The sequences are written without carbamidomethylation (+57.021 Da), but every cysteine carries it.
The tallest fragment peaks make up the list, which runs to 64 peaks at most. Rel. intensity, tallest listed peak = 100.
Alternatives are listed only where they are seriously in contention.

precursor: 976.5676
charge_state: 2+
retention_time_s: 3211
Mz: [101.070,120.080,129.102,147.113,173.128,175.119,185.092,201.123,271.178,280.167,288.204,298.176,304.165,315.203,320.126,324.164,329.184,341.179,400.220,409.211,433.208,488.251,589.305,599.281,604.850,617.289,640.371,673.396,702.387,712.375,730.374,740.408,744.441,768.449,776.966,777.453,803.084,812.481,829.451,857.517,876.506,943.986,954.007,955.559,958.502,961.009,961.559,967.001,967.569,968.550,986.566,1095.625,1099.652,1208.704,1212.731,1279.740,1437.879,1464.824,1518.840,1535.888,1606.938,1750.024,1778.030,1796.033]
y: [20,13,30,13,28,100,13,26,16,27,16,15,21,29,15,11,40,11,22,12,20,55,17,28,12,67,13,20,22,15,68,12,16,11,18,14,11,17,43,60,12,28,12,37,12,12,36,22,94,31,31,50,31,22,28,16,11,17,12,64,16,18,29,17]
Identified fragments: Q immonium (101.07) | a2 (173.13) | y1 (175.12) | PS internal (185.09) | b2 (201.12) | y2-NH3 (271.18) | y2 (288.20) | b3 (329.18) | b4 (400.22) | b11++ (604.85) | b12++ (640.37) | y6 (673.40) | b7 (740.41) | y7 (744.44) | y14-NH3++ (768.45) | y14++ (776.97) | y15++ (812.48) | y8 (857.52) | y16++ (876.51) | precursor-H2O++ (967.57) | y9-H2O (968.55) | y9 (986.57) | b10 (1095.63) | y10 (1099.65) | b11 (1208.70) | y11 (1212.73) | b12 (1279.74) | y13-H2O (1437.88) | b14 (1464.82) | y14-NH3 (1535.89) | y15-NH3 (1606.94) | a17 (1750.02) | b17 (1778.03)
Ranked matches:
1. SLQAPSRLLELAGQSLLR: 0.99
Modified residues: none
Chemical formula: C85H150N26O26
Calculated monoisotopic mass: 1951.1215 Da
Mass error: -0.4 ppm
Explained intensity: 56%
Observed mass: 1951.121 Da
Order taken from the database: S1-L2, P5-R7, G13-Q14, S15-L16

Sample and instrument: Conditions of this sample: run type: standard. The fragmentation method was HCD. Sample: chemically synthesised peptides.